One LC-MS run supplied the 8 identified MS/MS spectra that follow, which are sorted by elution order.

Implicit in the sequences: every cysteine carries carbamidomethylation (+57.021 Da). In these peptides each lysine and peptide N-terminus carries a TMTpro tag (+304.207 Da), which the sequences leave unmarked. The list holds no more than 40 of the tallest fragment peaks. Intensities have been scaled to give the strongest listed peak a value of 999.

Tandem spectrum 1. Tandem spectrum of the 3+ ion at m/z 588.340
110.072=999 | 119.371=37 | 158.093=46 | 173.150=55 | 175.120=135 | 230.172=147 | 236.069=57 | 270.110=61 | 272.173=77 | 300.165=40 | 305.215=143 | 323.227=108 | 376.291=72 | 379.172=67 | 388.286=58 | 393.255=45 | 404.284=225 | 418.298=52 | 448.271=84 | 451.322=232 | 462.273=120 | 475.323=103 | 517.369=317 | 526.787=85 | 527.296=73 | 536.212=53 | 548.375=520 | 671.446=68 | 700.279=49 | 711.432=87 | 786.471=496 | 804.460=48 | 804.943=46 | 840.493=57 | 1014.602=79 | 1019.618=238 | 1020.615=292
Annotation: 110.07 imm H; 270.11 internal-PGD; 305.22 whole tag; 376.29 a1; 404.28 b1; 451.32 y1; 462.27 b6 2+; 517.37 b2; 526.79 b7 2+; 536.21 internal-PGDHE; 548.38 y2; 671.45 b4; 711.43 y3; 786.47 b5; 840.49 y4
Peptide: VLPGDHEYPK (99%)
Molecular formula: C69[13C]14H129N15[15N]4O22 | Monoisotopic mass: 1761.9911 Da | Matched intensity: 65% | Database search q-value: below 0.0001 | Precursor neutral mass: 1761.998 Da | Order taken from the database: P3-G4

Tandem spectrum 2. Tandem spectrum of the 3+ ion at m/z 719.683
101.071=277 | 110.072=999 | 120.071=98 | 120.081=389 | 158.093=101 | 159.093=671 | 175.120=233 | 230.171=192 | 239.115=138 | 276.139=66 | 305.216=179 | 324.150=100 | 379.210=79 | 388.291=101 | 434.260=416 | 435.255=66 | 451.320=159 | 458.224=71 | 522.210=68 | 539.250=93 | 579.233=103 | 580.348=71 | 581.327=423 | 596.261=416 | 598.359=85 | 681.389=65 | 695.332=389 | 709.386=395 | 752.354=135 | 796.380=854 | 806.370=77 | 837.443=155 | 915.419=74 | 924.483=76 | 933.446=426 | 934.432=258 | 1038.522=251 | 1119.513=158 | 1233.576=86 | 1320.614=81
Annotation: 101.07 imm Q; 110.07 imm H; 120.08 imm F; 158.09 y1-NH3; 159.09 imm W; 175.12 y1; 239.12 internal-HT; 305.22 whole tag; 379.21 y3; 434.26 b1; 458.22 y8-H2O 2+; 522.21 y4-NH3; 539.25 y4; 579.23 y5-NH3; 581.33 b2; 596.26 y5; 681.39 a3; 695.33 y6; 709.39 b3; 796.38 y7; 837.44 b4; 915.42 y8-H2O; 924.48 b5; 933.45 y8; 1038.52 b6; 1119.51 y9; 1233.58 y10; 1320.61 y11
Peptide: EFQQSNWHTVGCGFR (99%)
Molecular formula: C89[13C]7H138N26[15N]2O27S | Monoisotopic mass: 2156.0182 Da | Matched intensity: 84% | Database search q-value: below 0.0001 | Precursor neutral mass: 2156.027 Da | Order taken from the database: G13-F14

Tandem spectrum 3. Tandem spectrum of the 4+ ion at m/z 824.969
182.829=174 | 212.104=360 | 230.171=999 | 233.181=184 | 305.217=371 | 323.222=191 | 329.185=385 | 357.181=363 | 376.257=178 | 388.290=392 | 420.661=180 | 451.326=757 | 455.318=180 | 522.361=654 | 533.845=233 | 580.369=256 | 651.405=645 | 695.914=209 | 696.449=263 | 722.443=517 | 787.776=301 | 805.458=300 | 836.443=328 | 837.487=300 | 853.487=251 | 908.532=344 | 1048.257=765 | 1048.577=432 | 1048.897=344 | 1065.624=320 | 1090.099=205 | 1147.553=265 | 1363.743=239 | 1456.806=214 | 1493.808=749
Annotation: 305.22 whole tag; 451.33 y1; 522.36 y2; 533.85 b4 2+; 651.41 y3; 722.44 y4; 787.78 b12 3+; 836.44 b9 2+
Peptide: SKIEMEETDKEQLTAEAK (90%)
Molecular formula: C118[13C]28H246N26[15N]8O47S | Monoisotopic mass: 3295.8327 Da | Matched intensity: 30% | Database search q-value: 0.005 | Precursor neutral mass: 3295.847 Da | Order taken from the database: S1-E4, M5-D9, K10-Q12, L13-T14

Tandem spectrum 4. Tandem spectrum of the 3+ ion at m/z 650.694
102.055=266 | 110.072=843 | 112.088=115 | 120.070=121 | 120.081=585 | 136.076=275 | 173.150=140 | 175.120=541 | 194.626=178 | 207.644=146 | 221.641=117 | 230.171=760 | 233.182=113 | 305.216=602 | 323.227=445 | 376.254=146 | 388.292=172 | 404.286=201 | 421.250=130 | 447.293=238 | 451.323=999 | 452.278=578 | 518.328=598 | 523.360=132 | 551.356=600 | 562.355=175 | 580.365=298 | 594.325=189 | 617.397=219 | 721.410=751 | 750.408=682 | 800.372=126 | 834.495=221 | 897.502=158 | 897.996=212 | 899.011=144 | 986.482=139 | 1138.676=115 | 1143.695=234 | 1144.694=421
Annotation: 102.06 imm E; 112.09 imm R-NH3; 175.12 y1; 194.63 y3 2+; 305.22 whole tag; 404.29 b1; 721.41 b4; 800.37 y7-NH3; 834.50 b5
Peptide: VTTDIISVANEDGRR (90%)
Molecular formula: C75[13C]7H141N23[15N]2O29 | Monoisotopic mass: 1949.0503 Da | Matched intensity: 23% | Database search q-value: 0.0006 | Precursor neutral mass: 1949.060 Da | Order taken from the database: T2-D4, I6-D12, G13-R14

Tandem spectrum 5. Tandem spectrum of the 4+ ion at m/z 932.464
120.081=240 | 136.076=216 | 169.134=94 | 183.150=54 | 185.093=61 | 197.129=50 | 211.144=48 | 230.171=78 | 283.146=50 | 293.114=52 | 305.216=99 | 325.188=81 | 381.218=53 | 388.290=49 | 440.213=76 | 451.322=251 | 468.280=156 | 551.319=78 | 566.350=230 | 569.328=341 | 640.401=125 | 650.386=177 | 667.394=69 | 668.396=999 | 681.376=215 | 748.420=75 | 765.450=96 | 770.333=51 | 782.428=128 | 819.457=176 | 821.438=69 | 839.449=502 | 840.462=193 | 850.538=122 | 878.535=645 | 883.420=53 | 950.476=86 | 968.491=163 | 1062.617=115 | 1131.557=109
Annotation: 120.08 imm F; 136.08 imm Y; 169.13 internal-VP-CO; 183.15 internal-PL-CO; 185.09 internal-PS; 197.13 internal-VP; 211.14 internal-PL; 293.11 internal-YE; 305.22 whole tag; 325.19 internal-PVQ; 381.22 internal-PSPV; 440.21 internal-PVQD; 451.32 y1; 468.28 b1; 551.32 b2-H2O; 566.35 y2; 569.33 b2; 640.40 a3; 650.39 b3-H2O; 668.40 b3; 681.38 y3; 765.45 b4; 782.43 y4; 821.44 y5-H2O; 839.45 y5; 850.54 a5; 878.54 b5; 950.48 y6-H2O; 968.49 y6; 1062.62 b7; 1131.56 y7
Peptide: YTVPLPSPVQDSENLSGESGSFYEGTDDK (90%)
Molecular formula: C151[13C]14H250N34[15N]4O59 | Monoisotopic mass: 3725.8081 Da | Matched intensity: 88% | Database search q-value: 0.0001 | Precursor neutral mass: 3725.827 Da | Order taken from the database: P6-S7, P8-F22

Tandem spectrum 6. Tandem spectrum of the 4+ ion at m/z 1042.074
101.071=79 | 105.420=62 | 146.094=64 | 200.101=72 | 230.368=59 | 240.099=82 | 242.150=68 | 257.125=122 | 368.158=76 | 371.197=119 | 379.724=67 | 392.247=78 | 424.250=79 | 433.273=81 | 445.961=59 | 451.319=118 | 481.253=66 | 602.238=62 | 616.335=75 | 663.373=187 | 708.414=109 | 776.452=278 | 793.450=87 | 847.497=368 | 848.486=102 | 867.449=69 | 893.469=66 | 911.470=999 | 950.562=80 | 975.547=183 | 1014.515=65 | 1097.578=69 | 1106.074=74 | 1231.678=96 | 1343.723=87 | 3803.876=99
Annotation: 101.07 imm Q; 371.20 internal-QLE; 433.27 b1; 451.32 y1; 663.37 b3; 708.41 y3; 776.45 b4; 847.50 b5; 950.56 y5; 975.55 b6; 1231.68 b8; 1343.72 y8
Peptide: QETLAQQQLQLEQIQQLQQQLHQQLEEQK (90%)
Molecular formula: C167[13C]14H300N48[15N]4O59 | Monoisotopic mass: 4164.2424 Da | Matched intensity: 40% | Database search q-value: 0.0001 | Precursor neutral mass: 4164.267 Da | Order taken from the database: E2-T3, L9-L21, H22-Q24, L25-E26, E27-Q28

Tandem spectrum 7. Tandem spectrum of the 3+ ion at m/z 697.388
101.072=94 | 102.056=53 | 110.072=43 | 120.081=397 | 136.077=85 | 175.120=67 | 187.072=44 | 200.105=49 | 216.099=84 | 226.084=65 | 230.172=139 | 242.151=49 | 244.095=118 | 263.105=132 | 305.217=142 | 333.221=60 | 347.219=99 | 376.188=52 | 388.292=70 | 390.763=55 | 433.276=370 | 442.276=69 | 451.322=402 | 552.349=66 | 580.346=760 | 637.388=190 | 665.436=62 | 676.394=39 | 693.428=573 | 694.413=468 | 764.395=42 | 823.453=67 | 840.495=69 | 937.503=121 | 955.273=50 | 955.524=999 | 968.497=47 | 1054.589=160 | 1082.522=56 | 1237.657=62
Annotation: 101.07 imm Q; 102.06 imm E; 120.08 imm F; 187.07 internal-EG; 216.10 internal-NE-CO; 226.08 internal-NE-H2O; 244.10 internal-NE; 263.11 internal-FD; 305.22 whole tag; 376.19 internal-IFD; 433.28 b1; 451.32 y1; 552.35 a2; 580.35 b2; 637.39 y3; 665.44 a3; 676.39 b3-NH3; 693.43 b3; 694.41 y4; 823.45 y5; 840.50 b4; 937.50 y6; 955.52 b5; 1054.59 b6
Peptide: QFIFDVVNEGGEK (99%)
Molecular formula: C83[13C]14H150N18[15N]4O28 | Monoisotopic mass: 2089.1341 Da | Matched intensity: 84% | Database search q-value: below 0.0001 | Precursor neutral mass: 2089.142 Da | Order taken from the database: G11-E12

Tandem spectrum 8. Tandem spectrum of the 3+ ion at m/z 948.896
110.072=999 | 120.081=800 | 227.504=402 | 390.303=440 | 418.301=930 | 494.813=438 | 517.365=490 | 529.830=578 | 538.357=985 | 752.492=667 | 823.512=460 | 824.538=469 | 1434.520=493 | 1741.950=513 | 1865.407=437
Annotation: 110.07 imm H; 390.30 a1; 418.30 b1; 517.37 b2; 538.36 y2; 752.49 y4; 823.51 y5
Peptide: IVIVEEAAEVLEAHTIATLSK (90%)
Molecular formula: C116[13C]14H220N26[15N]4O39 | Monoisotopic mass: 2843.6505 Da | Matched intensity: 55% | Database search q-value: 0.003 | Precursor neutral mass: 2843.666 Da | Order taken from the database: I3-I16, T18-L19, S20-K21

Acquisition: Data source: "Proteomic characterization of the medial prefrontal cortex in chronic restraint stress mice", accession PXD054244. Derived from Mus musculus. Medial prefrontal cortex lysed in SDS buffer with protease inhibitors, reduced with DTT, alkylated with iodoacetamide, acetone precipitated, digested, TMT labelled; LC-MS/MS on Orbitrap Fusion Lumos. Conditions of this sample: material: medial prefrontal cortex. Digestion of the proteins employed trypsin. The experiment used Orbitrap Fusion Lumos as its mass spectrometer.